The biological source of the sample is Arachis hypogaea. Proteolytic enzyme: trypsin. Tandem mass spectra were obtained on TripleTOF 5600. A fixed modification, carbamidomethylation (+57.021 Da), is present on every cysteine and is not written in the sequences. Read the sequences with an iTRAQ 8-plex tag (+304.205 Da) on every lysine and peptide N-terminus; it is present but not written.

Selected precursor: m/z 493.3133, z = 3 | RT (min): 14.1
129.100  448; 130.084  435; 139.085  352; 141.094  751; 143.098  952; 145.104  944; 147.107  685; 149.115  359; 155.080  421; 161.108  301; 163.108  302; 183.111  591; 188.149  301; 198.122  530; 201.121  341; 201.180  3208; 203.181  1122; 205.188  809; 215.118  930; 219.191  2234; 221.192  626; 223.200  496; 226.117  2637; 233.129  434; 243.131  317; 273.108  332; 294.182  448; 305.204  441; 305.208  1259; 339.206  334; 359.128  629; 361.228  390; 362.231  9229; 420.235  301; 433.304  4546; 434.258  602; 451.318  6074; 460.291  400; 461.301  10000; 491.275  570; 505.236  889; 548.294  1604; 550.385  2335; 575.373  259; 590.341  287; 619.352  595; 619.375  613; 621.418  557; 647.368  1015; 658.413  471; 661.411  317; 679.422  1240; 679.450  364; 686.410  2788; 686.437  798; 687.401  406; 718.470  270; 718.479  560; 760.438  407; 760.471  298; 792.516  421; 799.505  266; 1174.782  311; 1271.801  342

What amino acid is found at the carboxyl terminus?
K (lysine).

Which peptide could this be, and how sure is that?
- GVPQIEVK (0.99)

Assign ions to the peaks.
198.12 int PQ-CO; 226.12 int PQ; 243.13 int IE; 362.23 b1; 433.30 a2; 451.32 y1; 461.30 b2; 550.39 y2; 658.41 a4; 661.41 y3-H2O; 679.42 y3; 686.41 b4; 792.52 y4; 799.51 b5

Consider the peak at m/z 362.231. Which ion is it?
The m/z 362.231 peak is b1, meaning the first residue (G), charge 1+.

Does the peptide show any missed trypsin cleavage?
There are none.

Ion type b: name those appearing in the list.
b1, b2, b4 and b5.